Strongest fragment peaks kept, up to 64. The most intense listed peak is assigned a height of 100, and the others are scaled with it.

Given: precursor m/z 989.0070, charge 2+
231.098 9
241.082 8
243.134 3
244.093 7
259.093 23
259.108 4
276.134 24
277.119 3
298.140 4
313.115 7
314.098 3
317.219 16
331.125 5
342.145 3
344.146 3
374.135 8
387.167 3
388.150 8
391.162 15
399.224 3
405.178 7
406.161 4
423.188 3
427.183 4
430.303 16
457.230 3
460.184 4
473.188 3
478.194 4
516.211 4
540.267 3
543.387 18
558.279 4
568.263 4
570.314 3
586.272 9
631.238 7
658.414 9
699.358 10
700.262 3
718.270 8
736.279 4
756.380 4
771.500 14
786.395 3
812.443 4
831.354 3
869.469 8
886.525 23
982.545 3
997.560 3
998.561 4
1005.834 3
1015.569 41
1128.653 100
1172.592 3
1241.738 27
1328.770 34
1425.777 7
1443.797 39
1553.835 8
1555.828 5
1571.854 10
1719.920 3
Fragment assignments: y3 +GIK at 317.219, y4 +L at 430.303, y5 +L at 543.387, y6 +D at 658.414, y7 +L at 771.500, y8 +D at 886.525, y9 +E at 1015.569, y10 +L at 1128.653, y11 +I at 1241.738, y12 +S at 1328.770, y13 +D at 1443.797, y14 +Q at 1571.854, b2 +EE at 259.093, b3 +F at 406.161, b6 +QDS at 736.279, y9-H2O at 997.560, y13-H2O at 1425.777, y14-H2O at 1553.835, b2-H2O at 241.082, b3-H2O at 388.150, b4-H2O at 516.211, b5-H2O at 631.238, b6-H2O at 718.270, b7-H2O at 831.354, a2 at 231.098, int(LE) at 243.134, int(QD) at 244.093, int(EF-H2O) at 259.108, int(FQ) at 276.134, int(EF) at 277.119, int(QDS-H2O) at 313.115, int(QDS) at 331.125, int(DLD) at 344.146, int(EFQ-H2O) at 387.167, int(FQD) at 391.162, int(DLLG) at 399.224, int(EFQ) at 405.178, int(DLDL) at 457.230, int(EDLD) at 473.188, int(FQDS) at 478.194, y9-H2O isotope at 998.561
Shortlist:
1. EEFQDSILEDLDLLGIK - firm
Modifications: none
Formula: C88H141N19O32
Calculated mass: 1975.9990 Da
Error: +0.2 ppm
Matched intensity: 85%
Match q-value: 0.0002
From protein: Glutamate--tRNA ligase, cytoplasmic (GUS1, P46655)
Taxon: Saccharomyces cerevisiae
Neutral mass: 1975.999 Da
Residues whose order the peaks leave open: G15-K17

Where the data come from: The material is from Saccharomyces cerevisiae. Recorded for this sample: material: affinity pull-down eluate. Digestion of the proteins employed trypsin. MS/MS acquired on Orbitrap Fusion Lumos. Fragments with a clear isotope pattern were recalculated as singly charged ions.